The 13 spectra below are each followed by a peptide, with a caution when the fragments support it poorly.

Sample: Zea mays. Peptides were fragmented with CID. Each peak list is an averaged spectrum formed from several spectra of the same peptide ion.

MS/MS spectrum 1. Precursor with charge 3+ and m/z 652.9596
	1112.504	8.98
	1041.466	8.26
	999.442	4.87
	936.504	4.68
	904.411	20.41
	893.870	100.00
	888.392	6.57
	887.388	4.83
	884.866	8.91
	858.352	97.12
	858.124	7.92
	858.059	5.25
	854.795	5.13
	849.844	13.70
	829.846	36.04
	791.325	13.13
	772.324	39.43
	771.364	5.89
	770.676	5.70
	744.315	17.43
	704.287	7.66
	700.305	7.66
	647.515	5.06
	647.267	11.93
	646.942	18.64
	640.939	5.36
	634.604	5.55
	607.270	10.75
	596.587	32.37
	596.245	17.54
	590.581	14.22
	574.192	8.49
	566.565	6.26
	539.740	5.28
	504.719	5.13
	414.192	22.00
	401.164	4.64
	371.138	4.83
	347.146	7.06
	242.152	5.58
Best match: GLAGDGSADTAHLSNNEN[Deamidated]GR, probability 70%; alternatively GLAGDGSADTAHLSNN[Deamidated]ENGR, probability 20%; alternatively GLAGDGSADTAHLSN[Deamidated]NENGR, probability 10%
The peaks do not settle the modification site.
Explained peaks for the first candidate:
| m/z | ion |
|---|---|
| 704.287 | y_6+ |
| 791.325 | y_7+ |
| 904.411 | y_8+ |
| 1041.466 | y_9+ |
| 1112.504 | y_10+ |
| 607.270 | y_11++ |
| 700.305 | y_13++ |
| 772.324 | y_15++ |
| 829.846 | y_16++ |
| 858.352 | y_17++ |
| 893.870 | y_18++ |
| 596.245 | y_18+++ |
| 242.152 | b_3+ |
| 414.192 | b_5+ |
| 744.315 | b_9+ |
| 887.388 | y_8-NH3+ |
| 849.844 | y_17-NH3++ |
| 884.866 | y_18-H2O++ |
| 646.942 | parent-H2O+++ |
| 647.267 | parent-NH3+++ |
| 596.587 | y_18+++ 13C |

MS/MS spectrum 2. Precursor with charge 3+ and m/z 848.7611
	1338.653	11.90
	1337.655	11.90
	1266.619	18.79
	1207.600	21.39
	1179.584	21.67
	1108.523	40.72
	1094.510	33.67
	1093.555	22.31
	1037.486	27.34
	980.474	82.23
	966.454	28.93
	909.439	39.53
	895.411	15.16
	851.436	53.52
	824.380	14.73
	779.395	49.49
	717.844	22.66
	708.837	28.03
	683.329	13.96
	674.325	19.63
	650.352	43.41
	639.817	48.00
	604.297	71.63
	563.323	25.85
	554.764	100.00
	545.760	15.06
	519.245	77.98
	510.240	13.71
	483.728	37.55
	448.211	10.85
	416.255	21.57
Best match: ELSHQTQAAAAVASSIAEESFGAIR, probability 98%
Elemental formula: C108H174N32O39
Explained intensity: 75%
Explained peaks:
| m/z | ion |
|---|---|
| 416.255 | y_4+ |
| 563.323 | y_5+ |
| 650.352 | y_6+ |
| 779.395 | y_7+ |
| 1179.584 | y_11+ |
| 1266.619 | y_12+ |
| 1337.655 | y_13+ |
| 824.380 | b_7+ |
| 895.411 | b_8+ |
| 448.211 | b_8++ |
| 966.454 | b_9+ |
| 483.728 | b_9++ |
| 1037.486 | b_10+ |
| 519.245 | b_10++ |
| 1108.523 | b_11+ |
| 554.764 | b_11++ |
| 1207.600 | b_12+ |
| 604.297 | b_12++ |
| 639.817 | b_13++ |
| 683.329 | b_14++ |
| 510.240 | b_10-H2O++ |
| 545.760 | b_11-H2O++ |
| 674.325 | b_14-H2O++ |
| 717.844 | b_15-H2O++ |
| 1338.653 | y_13+ 13C |

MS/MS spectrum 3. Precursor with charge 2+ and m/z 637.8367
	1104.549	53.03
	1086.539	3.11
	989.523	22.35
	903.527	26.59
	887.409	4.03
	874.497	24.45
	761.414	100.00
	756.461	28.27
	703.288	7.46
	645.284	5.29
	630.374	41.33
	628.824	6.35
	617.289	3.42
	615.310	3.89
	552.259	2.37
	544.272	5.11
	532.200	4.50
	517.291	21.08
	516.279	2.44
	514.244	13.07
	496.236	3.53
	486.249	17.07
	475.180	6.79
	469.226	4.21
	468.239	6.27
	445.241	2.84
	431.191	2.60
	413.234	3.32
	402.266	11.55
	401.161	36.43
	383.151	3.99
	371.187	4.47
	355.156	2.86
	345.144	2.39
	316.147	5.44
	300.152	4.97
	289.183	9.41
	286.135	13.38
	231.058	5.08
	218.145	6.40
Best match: GIDDIMLDLAAK, probability 99%
Elemental formula: C55H95N13O19S
Explained intensity: 79%
Explained peaks:
| m/z | ion |
|---|---|
| 218.145 | y_2+ |
| 289.183 | y_3+ |
| 402.266 | y_4+ |
| 517.291 | y_5+ |
| 630.374 | y_6+ |
| 761.414 | y_7+ |
| 874.497 | y_8+ |
| 989.523 | y_9+ |
| 1104.549 | y_10+ |
| 286.135 | b_3+ |
| 401.161 | b_4+ |
| 514.244 | b_5+ |
| 645.284 | b_6+ |
| 1086.539 | y_10-H2O+ |
| 383.151 | b_4-H2O+ |
| 496.236 | b_5-H2O+ |
| 486.249 | a_5+ |
| 617.289 | a_6+ |
| 628.824 | parent-H2O++ |
| 231.058 | int. DD |
| 300.152 | int. DLA |
| 371.187 | int. DLAA |
| 413.234 | int. LDLA |
| 475.180 | int. DDIM |

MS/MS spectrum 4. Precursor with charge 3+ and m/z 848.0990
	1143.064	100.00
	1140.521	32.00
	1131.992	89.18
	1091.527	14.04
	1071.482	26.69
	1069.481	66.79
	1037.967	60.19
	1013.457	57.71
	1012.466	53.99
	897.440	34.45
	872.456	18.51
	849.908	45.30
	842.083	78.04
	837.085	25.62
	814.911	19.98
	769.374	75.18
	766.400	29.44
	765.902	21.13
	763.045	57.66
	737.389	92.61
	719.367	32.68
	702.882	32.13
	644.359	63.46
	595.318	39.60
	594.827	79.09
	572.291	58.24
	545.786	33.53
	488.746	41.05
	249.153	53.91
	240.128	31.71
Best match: EKPLEELHIVVDAGN[Deamidated]GAGGFFVDK, probability 90%
Elemental formula: C115H176N28O37
Explained intensity: 63%
Explained peaks:
| m/z | ion |
|---|---|
| 769.374 | y_7+ |
| 897.440 | y_9+ |
| 1012.466 | y_10+ |
| 1069.481 | y_11+ |
| 1140.521 | y_12+ |
| 1143.064 | y_22++ |
| 488.746 | b_8++ |
| 594.827 | b_10++ |
| 644.359 | b_11++ |
| 737.389 | b_13++ |
| 765.902 | b_14++ |
| 1091.527 | b_21++ |
| 240.128 | b_2-H2O+ |
| 814.911 | b_15-NH3++ |
| 842.083 | parent-H2O+++ |
| 719.367 | int. PLEELH |
| 766.400 | b_14++ 13C |
| 1013.457 | y_10+ 13C |

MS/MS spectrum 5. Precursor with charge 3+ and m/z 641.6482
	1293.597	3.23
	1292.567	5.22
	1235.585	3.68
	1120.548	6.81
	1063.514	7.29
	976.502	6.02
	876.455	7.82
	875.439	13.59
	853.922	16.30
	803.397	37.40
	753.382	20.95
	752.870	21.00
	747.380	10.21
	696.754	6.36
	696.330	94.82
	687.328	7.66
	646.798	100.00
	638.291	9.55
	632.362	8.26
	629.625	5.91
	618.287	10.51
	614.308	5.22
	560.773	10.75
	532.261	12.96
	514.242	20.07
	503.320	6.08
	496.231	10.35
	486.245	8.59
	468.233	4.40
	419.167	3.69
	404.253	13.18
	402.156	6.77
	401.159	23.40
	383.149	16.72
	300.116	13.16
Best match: ESTTIVGDGSTQDEVTKR, probability 99%
Elemental formula: C77H131N23O34
Explained intensity: 89%
Explained peaks:
| m/z | ion |
|---|---|
| 404.253 | y_3+ |
| 503.320 | y_4+ |
| 632.362 | y_5+ |
| 747.380 | y_6+ |
| 875.439 | y_7+ |
| 976.502 | y_8+ |
| 1063.514 | y_9+ |
| 1120.548 | y_10+ |
| 560.773 | y_10++ |
| 1235.585 | y_11+ |
| 618.287 | y_11++ |
| 1292.567 | y_12+ |
| 646.798 | y_12++ |
| 696.330 | y_13++ |
| 752.870 | y_14++ |
| 803.397 | y_15++ |
| 853.922 | y_16++ |
| 419.167 | b_4+ |
| 532.261 | b_5+ |
| 638.291 | y_12-NH3++ |
| 687.328 | y_13-H2O++ |
| 300.116 | b_3-H2O+ |
| 401.159 | b_4-H2O+ |
| 514.242 | b_5-H2O+ |
| 402.156 | b_4-H2O+ 13C |
| 753.382 | y_14++ 13C |
| 876.455 | y_7+ 13C |

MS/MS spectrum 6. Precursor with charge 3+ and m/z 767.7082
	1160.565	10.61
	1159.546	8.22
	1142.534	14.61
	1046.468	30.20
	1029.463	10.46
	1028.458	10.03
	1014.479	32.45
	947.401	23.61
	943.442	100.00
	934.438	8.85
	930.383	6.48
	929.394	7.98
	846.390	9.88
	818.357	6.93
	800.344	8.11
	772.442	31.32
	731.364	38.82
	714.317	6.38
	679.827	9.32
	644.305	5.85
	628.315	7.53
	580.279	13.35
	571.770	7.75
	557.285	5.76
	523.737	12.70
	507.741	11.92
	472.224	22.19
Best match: ETLNC[Carbamidomethyl]LSEVLQAPDPINMEK, probability 90%
Elemental formula: C97H161N25O35S2
Explained intensity: 80%
Explained peaks:
| m/z | ion |
|---|---|
| 731.364 | y_6+ |
| 846.390 | y_7+ |
| 943.442 | y_8+ |
| 472.224 | y_8++ |
| 1014.479 | y_9+ |
| 507.741 | y_9++ |
| 1142.534 | y_10+ |
| 571.770 | y_10++ |
| 628.315 | y_11++ |
| 818.357 | b_7+ |
| 947.401 | b_8+ |
| 1046.468 | b_9+ |
| 1159.546 | b_10+ |
| 800.344 | b_7-H2O+ |
| 929.394 | b_8-H2O+ |
| 930.383 | b_8-NH3+ |
| 1028.458 | b_9-H2O+ |
| 1029.463 | b_9-H2O+ 13C |
| 1160.565 | b_10+ 13C |

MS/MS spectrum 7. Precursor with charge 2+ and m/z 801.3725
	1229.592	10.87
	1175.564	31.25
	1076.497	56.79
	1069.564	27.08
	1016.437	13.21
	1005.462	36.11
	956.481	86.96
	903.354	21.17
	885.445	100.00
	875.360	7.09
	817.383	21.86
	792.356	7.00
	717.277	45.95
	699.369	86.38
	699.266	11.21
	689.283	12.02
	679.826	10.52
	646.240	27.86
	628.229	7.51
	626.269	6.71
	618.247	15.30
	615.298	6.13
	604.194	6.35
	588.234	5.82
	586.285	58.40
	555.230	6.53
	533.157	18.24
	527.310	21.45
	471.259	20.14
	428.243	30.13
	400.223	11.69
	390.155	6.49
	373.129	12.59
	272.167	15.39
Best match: GGEEC[Carbamidomethyl]LAWLDAQPR, probability 99%
Elemental formula: C68H104N20O23S
Explained intensity: 73%
Explained peaks:
| m/z | ion |
|---|---|
| 272.167 | y_2+ |
| 400.223 | y_3+ |
| 471.259 | y_4+ |
| 586.285 | y_5+ |
| 699.369 | y_6+ |
| 885.445 | y_7+ |
| 956.481 | y_8+ |
| 1069.564 | y_9+ |
| 1229.592 | y_10+ |
| 615.298 | y_10++ |
| 679.826 | y_11++ |
| 373.129 | b_4+ |
| 533.157 | b_5+ |
| 646.240 | b_6+ |
| 717.277 | b_7+ |
| 903.354 | b_8+ |
| 1016.437 | b_9+ |
| 628.229 | b_6-H2O+ |
| 699.266 | b_7-H2O+ |
| 618.247 | a_6+ |
| 689.283 | a_7+ |
| 875.360 | a_8+ |
| 792.356 | parent-H2O++ |

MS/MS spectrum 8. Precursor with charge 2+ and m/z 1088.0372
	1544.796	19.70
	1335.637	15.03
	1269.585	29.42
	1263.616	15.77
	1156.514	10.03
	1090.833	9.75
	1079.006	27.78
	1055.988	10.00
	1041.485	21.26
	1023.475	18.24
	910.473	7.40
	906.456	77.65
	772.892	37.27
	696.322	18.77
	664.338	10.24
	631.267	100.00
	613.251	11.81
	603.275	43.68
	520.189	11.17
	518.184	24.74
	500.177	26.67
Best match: ELC[Carbamidomethyl]DLPLAEDIPITM[Oxidation]SSVR, probability 90%
Elemental formula: C92H155N23O33S2
Explained intensity: 88%
Explained peaks:
| m/z | ion |
|---|---|
| 696.322 | y_6+ |
| 906.456 | y_8+ |
| 1263.616 | y_11+ |
| 1544.796 | y_14+ |
| 772.892 | y_14++ |
| 1023.475 | y_18++ |
| 518.184 | b_4+ |
| 631.267 | b_5+ |
| 1041.485 | b_9+ |
| 1156.514 | b_10+ |
| 1269.585 | b_11+ |
| 500.177 | b_4-H2O+ |
| 613.251 | b_5-H2O+ |
| 603.275 | a_5+ |
| 1079.006 | parent-H2O++ |

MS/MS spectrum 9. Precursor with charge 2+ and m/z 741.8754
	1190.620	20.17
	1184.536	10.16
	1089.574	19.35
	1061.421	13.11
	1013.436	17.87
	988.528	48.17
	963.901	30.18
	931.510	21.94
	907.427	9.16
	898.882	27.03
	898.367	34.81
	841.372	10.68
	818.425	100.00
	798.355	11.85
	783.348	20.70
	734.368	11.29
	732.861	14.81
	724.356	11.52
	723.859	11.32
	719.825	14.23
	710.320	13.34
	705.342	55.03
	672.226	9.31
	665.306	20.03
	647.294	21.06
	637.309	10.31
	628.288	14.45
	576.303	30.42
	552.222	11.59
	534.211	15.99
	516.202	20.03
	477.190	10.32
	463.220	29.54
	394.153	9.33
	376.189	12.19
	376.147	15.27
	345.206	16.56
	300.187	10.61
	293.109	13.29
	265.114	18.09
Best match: EYTTGILEISGSGR, probability 99%
Elemental formula: C63H103N17O24
Explained intensity: 62%
Explained peaks:
| m/z | ion |
|---|---|
| 376.189 | y_4+ |
| 463.220 | y_5+ |
| 576.303 | y_6+ |
| 705.342 | y_7+ |
| 818.425 | y_8+ |
| 931.510 | y_9+ |
| 988.528 | y_10+ |
| 1089.574 | y_11+ |
| 1190.620 | y_12+ |
| 293.109 | b_2+ |
| 394.153 | b_3+ |
| 552.222 | b_5+ |
| 665.306 | b_6+ |
| 907.427 | b_8+ |
| 376.147 | b_3-H2O+ |
| 477.190 | b_4-H2O+ |
| 534.211 | b_5-H2O+ |
| 647.294 | b_6-H2O+ |
| 265.114 | a_2+ |
| 637.309 | a_6+ |
| 732.861 | parent-H2O++ |

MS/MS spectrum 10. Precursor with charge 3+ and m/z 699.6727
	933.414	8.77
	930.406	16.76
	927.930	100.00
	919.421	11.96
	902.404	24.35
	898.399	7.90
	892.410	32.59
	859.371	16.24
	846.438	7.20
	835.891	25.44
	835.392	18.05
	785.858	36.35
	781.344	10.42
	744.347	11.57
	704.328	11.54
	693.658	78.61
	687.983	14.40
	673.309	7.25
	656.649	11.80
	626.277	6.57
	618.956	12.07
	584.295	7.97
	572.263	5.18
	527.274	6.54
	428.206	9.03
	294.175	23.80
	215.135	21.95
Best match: EIANVYRPSHADATYDFK, probability 99%
Elemental formula: C94H137N25O30
Explained intensity: 92%
Explained peaks:
| m/z | ion |
|---|---|
| 294.175 | y_2+ |
| 572.263 | y_4+ |
| 673.309 | y_5+ |
| 744.347 | y_6+ |
| 859.371 | y_7+ |
| 930.406 | y_8+ |
| 626.277 | y_11++ |
| 704.328 | y_12++ |
| 785.858 | y_13++ |
| 835.392 | y_14++ |
| 892.410 | y_15++ |
| 927.930 | y_16++ |
| 618.956 | y_16+++ |
| 656.649 | y_17+++ |
| 428.206 | b_4+ |
| 527.274 | b_5+ |
| 846.438 | b_7+ |
| 584.295 | b_10++ |
| 902.404 | b_16++ |
| 919.421 | y_16-NH3++ |
| 835.891 | b_15-H2O++ |
| 215.135 | a_2+ |
| 693.658 | parent-H2O+++ |

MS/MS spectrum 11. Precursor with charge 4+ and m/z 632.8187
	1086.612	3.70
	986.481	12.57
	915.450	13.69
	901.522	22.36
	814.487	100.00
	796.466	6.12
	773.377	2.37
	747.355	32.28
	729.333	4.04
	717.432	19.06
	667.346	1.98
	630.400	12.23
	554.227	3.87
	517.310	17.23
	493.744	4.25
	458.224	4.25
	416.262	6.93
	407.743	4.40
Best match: FTHFVDPAAASGGPSNASPSLTGLAR, probability 90%
Elemental formula: C111H170N32O36
Explained intensity: 97%
Explained peaks:
| m/z | ion |
|---|---|
| 416.262 | y_4+ |
| 517.310 | y_5+ |
| 630.400 | y_6+ |
| 717.432 | y_7+ |
| 814.487 | y_8+ |
| 407.743 | y_8++ |
| 901.522 | y_9+ |
| 1086.612 | y_11+ |
| 747.355 | b_6+ |
| 915.450 | b_8+ |
| 458.224 | b_8++ |
| 986.481 | b_9+ |
| 493.744 | b_9++ |
| 796.466 | y_8-H2O+ |
| 729.333 | b_6-H2O+ |

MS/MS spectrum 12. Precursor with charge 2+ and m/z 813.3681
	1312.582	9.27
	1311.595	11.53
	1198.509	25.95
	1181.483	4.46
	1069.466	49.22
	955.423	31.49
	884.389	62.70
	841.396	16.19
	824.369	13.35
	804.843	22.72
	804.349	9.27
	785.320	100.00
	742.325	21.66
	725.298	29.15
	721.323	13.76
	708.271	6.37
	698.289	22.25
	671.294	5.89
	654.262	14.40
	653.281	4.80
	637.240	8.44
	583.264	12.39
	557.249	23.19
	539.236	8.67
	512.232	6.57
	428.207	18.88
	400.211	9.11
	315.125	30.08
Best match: GQELENAVSDSDYAK, probability 99%
Elemental formula: C67H104N18O29
Explained intensity: 94%
Explained peaks:
| m/z | ion |
|---|---|
| 583.264 | y_5+ |
| 698.289 | y_6+ |
| 785.320 | y_7+ |
| 884.389 | y_8+ |
| 955.423 | y_9+ |
| 1069.466 | y_10+ |
| 1198.509 | y_11+ |
| 1311.595 | y_12+ |
| 315.125 | b_3+ |
| 428.207 | b_4+ |
| 557.249 | b_5+ |
| 671.294 | b_6+ |
| 742.325 | b_7+ |
| 841.396 | b_8+ |
| 1181.483 | y_11-NH3+ |
| 539.236 | b_5-H2O+ |
| 653.281 | b_6-H2O+ |
| 654.262 | b_6-NH3+ |
| 725.298 | b_7-NH3+ |
| 824.369 | b_8-NH3+ |
| 400.211 | a_4+ |
| 804.349 | parent-H2O++ |
| 804.843 | parent-NH3++ |
| 1312.582 | y_12+ 13C |

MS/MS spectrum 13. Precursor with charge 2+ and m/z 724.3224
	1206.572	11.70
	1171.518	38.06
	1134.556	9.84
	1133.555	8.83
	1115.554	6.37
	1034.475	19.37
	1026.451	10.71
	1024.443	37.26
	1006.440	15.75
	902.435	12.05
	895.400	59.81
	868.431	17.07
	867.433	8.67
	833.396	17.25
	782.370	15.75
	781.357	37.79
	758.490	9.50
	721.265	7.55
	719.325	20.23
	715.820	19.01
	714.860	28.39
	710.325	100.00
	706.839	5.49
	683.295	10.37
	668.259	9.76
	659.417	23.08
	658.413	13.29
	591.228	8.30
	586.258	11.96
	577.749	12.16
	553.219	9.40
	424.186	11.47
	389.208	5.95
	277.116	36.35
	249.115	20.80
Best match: FEFENAPSYSEK, probability 90%
Elemental formula: C66H90N14O23
Explained intensity: 60%
Explained peaks:
| m/z | ion |
|---|---|
| 710.325 | y_6+ |
| 781.357 | y_7+ |
| 895.400 | y_8+ |
| 1024.443 | y_9+ |
| 1171.518 | y_10+ |
| 586.258 | y_10++ |
| 277.116 | b_2+ |
| 424.186 | b_3+ |
| 553.219 | b_4+ |
| 1006.440 | y_9-H2O+ |
| 577.749 | y_10-NH3++ |
| 721.265 | b_6-NH3+ |
| 249.115 | a_2+ |
| 782.370 | y_7+ 13C |